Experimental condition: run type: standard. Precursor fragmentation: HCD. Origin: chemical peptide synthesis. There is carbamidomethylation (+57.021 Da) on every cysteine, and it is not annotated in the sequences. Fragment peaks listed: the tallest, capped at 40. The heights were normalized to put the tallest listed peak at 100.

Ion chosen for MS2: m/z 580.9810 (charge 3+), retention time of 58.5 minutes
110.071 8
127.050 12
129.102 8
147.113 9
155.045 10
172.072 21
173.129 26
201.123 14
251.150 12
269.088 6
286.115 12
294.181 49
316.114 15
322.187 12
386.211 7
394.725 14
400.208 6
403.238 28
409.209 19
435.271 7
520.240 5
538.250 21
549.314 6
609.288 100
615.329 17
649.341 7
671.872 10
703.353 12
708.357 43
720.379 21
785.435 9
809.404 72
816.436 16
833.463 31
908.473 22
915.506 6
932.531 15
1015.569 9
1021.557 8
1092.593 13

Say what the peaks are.
y1+ +K 147.113, y2+ +F 294.181, y3+ +D 409.209, y4+ +E 538.250, y5+ +A 609.288, y6+ +V 708.357, y7+ +T 809.404, y8+ +V 908.473, y9+ +L 1021.557, y10+ +A 1092.593, y11++ +H 615.329, y12++ +L 671.872, y14++ +NI 785.435, b2+ +GN 172.072, b3+ +N 286.115, b6+ +ILH 649.341, b7+ +A 720.379, b8+ +L 833.463, b9+ +V 932.531, y1-H2O+ 129.102, y4-H2O+ 520.240, b2-NH3+ 155.045, b3-NH3+ 269.088, b7-NH3+ 703.353, b8-NH3+ 816.436, b9-NH3+ 915.506, b10-H2O+ 1015.569, int(VT-CO) 173.129, int(VT) 201.123, int(LH) 251.150, int(AED) 316.114, int(LHA) 322.187, int(ILHA) 435.271, imm(H) 110.071

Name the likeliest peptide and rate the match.
GNNILHALVTVAEDFK
Estimated confidence: 99%
Runners-up: n/a